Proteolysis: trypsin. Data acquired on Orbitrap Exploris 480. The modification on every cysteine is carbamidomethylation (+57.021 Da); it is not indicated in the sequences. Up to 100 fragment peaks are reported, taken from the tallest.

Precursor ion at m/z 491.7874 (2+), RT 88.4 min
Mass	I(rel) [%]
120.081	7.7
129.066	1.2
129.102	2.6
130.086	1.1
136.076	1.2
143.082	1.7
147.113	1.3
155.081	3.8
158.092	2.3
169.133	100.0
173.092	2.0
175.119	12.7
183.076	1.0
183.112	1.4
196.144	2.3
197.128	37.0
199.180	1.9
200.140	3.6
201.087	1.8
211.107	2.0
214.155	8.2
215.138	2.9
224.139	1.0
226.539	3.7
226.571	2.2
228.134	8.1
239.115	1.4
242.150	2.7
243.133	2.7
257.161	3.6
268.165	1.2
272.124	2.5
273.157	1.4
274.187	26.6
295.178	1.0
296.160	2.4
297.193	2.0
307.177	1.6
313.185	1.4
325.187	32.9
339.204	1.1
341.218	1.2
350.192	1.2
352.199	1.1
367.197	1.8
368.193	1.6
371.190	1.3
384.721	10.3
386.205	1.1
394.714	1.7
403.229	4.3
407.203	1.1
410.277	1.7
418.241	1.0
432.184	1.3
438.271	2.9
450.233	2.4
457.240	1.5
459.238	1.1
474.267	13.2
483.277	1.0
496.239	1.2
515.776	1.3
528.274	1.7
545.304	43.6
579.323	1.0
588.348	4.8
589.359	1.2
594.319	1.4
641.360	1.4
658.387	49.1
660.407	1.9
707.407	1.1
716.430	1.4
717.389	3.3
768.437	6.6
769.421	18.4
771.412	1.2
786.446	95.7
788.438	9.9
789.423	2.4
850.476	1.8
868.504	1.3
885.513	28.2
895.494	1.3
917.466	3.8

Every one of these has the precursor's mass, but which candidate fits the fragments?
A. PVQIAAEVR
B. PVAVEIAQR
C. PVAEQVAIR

Answer: A

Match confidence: 99%
What each peak is:
  143.082 AA internal
  158.092 y(1)-17
  169.133 a(2)
  173.092 AE-28 internal
  175.119 y(1)
  183.076 AE-18 internal
  197.128 b(2)
  200.140 VQ-28 internal
  201.087 AE internal
  214.155 QI-28 internal
  228.134 VQ internal
  242.150 QI internal
  257.161 y(2)-17
  272.124 AAE internal
  273.157 y(5)^2
  274.187 y(2)
  297.193 a(3)
  307.177 b(3)-18
  313.185 QIA internal
  325.187 b(3)
  341.218 VQI internal
  371.190 AAEV internal
  384.721 y(7)-18^2
  386.205 y(3)-17
  403.229 y(3)
  410.277 a(4)
  438.271 b(4)
  457.240 y(4)-17
  474.267 y(4)
  483.277 p-17^2
  528.274 y(5)-17
  545.304 y(5)
  641.360 y(6)-17
  658.387 y(6)
  768.437 y(7)-18
  769.421 y(7)-17
  786.446 y(7)
  885.513 y(8)